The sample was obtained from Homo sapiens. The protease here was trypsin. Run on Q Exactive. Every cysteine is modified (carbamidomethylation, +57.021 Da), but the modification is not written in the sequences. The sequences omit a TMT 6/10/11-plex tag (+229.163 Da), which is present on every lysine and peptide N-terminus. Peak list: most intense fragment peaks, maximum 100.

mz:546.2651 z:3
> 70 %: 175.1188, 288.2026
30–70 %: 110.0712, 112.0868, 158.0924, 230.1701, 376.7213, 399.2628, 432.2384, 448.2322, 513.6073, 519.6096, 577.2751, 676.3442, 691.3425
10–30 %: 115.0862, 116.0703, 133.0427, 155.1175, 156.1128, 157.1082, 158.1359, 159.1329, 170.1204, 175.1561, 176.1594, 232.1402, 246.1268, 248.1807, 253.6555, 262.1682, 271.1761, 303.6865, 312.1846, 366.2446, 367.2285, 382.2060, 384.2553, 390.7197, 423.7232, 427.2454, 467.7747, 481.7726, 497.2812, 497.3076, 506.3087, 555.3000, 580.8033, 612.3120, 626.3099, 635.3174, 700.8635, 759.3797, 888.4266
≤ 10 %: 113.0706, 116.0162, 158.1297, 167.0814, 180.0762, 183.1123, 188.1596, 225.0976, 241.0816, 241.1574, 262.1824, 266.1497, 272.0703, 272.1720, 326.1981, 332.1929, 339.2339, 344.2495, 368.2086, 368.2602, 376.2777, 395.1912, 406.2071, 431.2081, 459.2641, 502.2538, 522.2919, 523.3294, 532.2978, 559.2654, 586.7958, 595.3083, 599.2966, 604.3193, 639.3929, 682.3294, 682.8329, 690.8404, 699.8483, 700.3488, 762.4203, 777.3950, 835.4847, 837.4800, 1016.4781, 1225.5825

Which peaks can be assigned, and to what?
110.07,immonium H
112.09,immonium R-NH3
133.04,immonium C(cam)
157.11,y1-H2O+
158.09,y1-NH3+
175.12,y1+
230.17,cleaved tag
253.66,b2-NH3++
262.17,b2++
271.18,y2-NH3+
288.20,y2+
326.20,b3++
339.23,a1+
367.23,b1+
382.21,b4-NH3++
390.72,b4++
431.21,y3-NH3+
432.24,b5-H3PO4++
448.23,y3+
481.77,b6-H3PO4++
513.61,precursor-H3PO4+++
523.33,b2+
559.27,y4-H2O+
577.28,y4+
586.80,y9-H3PO4++
626.31,b8-H3PO4++
676.34,y5+
759.38,y6-H3PO4+
762.42,b4-H2O+
888.43,y7-H3PO4+
1016.48,y8-H3PO4+

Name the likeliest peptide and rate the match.
* HRQET(ph)VECLR | near certain, 99%

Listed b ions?
b1, b2, b3 and b4.

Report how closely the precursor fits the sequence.
The m/z should be 546.2658 in theory, so the error is -1.3 ppm.

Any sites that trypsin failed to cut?
Yes, 1; the enzyme did not cut after R2.